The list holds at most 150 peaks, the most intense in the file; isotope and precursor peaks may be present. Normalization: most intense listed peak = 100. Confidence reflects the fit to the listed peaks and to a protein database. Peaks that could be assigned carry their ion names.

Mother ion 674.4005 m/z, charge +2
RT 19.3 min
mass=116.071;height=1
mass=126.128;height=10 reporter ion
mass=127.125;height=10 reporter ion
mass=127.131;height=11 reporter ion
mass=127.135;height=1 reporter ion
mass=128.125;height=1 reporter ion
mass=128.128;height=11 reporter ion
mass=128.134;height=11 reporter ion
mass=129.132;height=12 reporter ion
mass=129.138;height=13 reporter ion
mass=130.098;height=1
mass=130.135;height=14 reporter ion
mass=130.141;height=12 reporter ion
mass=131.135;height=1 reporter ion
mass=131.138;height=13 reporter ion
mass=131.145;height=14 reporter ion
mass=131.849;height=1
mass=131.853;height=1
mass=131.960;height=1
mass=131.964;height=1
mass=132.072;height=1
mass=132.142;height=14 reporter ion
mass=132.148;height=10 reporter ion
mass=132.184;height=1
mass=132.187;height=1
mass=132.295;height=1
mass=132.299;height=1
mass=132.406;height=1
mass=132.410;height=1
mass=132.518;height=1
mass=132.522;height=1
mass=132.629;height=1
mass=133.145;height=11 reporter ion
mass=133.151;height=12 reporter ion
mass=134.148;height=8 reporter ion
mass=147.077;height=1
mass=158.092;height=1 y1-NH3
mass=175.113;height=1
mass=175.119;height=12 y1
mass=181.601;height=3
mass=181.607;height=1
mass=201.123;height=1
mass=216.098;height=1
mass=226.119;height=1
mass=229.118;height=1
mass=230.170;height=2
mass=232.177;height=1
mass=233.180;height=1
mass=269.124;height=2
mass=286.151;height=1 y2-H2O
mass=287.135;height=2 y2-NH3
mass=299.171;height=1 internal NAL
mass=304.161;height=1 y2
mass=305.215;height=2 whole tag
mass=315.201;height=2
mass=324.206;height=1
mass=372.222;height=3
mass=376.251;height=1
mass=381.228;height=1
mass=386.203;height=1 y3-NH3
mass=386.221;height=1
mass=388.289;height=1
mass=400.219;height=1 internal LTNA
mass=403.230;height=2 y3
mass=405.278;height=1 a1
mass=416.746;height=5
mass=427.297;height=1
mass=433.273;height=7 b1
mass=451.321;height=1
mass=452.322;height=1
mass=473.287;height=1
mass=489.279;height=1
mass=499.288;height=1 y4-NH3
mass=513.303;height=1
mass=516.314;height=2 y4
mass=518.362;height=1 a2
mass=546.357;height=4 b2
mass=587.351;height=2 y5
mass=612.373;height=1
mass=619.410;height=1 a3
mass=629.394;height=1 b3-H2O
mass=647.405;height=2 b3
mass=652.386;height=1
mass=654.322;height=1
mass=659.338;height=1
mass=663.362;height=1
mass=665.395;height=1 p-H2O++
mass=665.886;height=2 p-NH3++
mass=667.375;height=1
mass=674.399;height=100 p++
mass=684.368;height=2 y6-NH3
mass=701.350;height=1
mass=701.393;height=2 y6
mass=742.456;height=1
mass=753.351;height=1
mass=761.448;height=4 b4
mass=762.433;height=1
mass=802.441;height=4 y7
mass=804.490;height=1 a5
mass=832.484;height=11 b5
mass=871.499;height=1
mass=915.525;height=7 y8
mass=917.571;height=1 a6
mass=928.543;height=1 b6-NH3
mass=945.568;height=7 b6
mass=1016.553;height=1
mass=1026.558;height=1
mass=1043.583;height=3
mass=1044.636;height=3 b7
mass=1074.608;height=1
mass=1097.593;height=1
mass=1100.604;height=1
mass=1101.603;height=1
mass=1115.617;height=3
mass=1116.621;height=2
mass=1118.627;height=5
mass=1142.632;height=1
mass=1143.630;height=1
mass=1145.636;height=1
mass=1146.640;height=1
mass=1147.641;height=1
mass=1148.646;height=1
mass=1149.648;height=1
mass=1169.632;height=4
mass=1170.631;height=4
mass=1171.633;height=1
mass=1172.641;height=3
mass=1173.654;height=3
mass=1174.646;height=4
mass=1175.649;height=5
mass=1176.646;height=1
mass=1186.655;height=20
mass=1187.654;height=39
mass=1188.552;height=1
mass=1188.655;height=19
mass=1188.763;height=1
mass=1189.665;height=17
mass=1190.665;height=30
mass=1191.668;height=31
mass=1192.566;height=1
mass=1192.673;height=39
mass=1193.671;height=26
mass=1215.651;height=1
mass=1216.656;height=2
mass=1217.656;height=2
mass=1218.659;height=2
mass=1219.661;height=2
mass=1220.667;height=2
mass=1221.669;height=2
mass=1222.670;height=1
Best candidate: [TMTpro]-QLTNALVER
P(correct): 0.99
Mods: a TMTpro tag on the N-terminus; Formula: C52[13C]7H103N15[15N]2O18; Calculated mass: 1346.7843 Da; Measured neutral mass: 1346.786 Da; Cleavage: one end was not made by the enzyme; Stretches of unproven order: none

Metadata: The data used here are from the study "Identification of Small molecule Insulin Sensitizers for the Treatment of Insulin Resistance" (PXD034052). The sample analysed here came from Mus musculus. Conditions of this sample: multiplex: pooled TMTpro-16plex channels of mixed experimental conditions. Digestion protease: trypsin. These are HCD spectra acquired on Orbitrap Eclipse.